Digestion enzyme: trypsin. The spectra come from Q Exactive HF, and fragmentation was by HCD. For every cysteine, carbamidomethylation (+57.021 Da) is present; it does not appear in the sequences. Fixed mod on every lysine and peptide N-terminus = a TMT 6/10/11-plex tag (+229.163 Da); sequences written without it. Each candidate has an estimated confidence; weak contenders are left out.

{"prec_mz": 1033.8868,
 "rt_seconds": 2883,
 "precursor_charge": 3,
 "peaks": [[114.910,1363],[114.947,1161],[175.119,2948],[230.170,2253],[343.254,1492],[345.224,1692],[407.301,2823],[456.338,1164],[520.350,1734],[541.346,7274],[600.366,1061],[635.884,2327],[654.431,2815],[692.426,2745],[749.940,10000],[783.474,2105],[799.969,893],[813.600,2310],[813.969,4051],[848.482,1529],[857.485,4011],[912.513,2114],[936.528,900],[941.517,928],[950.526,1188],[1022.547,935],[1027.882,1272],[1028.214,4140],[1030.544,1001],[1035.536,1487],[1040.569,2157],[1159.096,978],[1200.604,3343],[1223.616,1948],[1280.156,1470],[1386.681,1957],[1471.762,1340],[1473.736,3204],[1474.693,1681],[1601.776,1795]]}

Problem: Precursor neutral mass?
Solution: 3098.639 Da, i.e. (m/z − 1.00728) × 3.

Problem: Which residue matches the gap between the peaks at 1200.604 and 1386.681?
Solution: The spacing of 186.077 matches tryptophan (W), whose residue mass is 186.079.

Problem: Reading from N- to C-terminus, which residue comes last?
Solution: Arginine (R).

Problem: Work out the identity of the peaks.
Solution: 175.12 (y1) | 230.17 (tag ion) | 343.25 (b1) | 345.22 (y3) | 407.30 (b3(2+)) | 456.34 (b2) | 520.35 (b5(2+)) | 541.35 (y5) | 600.37 (b6(2+)) | 635.88 (b7(2+)) | 654.43 (y6) | 692.43 (b8(2+)) | 749.94 (b9(2+)) | 783.47 (y7) | 813.60 (b3) | 813.97 (b10(2+)) | 848.48 (b11-H2O(2+)) | 857.49 (b11(2+)) | 912.51 (y8) | 941.52 (b12-H2O(2+)) | 950.53 (b12(2+)) | 1027.88 (prec-H2O(3+)) | 1028.21 (prec-NH3(3+)) | 1030.54 (b13(2+)) | 1040.57 (y9) | 1159.10 (b15(2+)) | 1200.60 (y10) | 1223.62 (b16(2+)) | 1280.16 (b17(2+)) | 1386.68 (y11) | 1601.78 (y13)

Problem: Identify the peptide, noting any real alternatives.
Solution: LLKPECALDQSWCQEELPVAVR
Posterior probability: 99%